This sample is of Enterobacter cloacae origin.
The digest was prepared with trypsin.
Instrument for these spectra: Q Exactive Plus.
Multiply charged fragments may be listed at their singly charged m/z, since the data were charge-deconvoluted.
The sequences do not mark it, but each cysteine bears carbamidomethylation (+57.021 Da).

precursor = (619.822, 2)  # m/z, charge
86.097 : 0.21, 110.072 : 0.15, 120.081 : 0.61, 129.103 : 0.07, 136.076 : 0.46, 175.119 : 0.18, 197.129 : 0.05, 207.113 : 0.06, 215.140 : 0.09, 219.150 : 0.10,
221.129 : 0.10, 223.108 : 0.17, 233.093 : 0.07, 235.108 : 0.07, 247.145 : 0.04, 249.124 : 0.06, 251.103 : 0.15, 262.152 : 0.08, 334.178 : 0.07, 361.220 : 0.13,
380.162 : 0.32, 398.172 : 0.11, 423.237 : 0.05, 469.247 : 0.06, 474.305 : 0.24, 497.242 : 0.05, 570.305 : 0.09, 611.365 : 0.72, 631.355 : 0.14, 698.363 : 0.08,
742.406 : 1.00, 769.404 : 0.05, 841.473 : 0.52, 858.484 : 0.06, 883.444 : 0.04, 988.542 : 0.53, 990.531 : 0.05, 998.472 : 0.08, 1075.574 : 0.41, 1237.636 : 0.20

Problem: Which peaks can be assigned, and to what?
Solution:
- y6, 742.406
- y5, 611.365
- imm. F, 120.081
- y8, 988.542
- y7, 841.473
- imm. Y, 136.076
- y9, 1075.574
- b3-H2O, 380.162
- y4, 474.305
- imm. L/I, 86.097
- y1, 175.119
- a2, 223.108
- b2, 251.103
- imm. H, 110.072
- y3, 361.220
- b3, 398.172
- int(FV-CO), 219.150
- y2, 262.152
- int(SFV), 334.178
- int(SF), 235.108
- b2-H2O, 233.093
- a4, 469.247
- int(SF-CO), 207.113
- b4, 497.242
- int(FV), 247.145

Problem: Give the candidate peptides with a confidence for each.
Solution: YSFVMHLVSR (prob. 99%)

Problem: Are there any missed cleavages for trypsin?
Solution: No.

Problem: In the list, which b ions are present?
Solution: b2, b3 and b4.

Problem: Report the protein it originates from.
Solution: Anthranilate synthase component 1 (trpE, A0A144SM94), residues 393 to 402 (not unique: other genes encoding it, 9).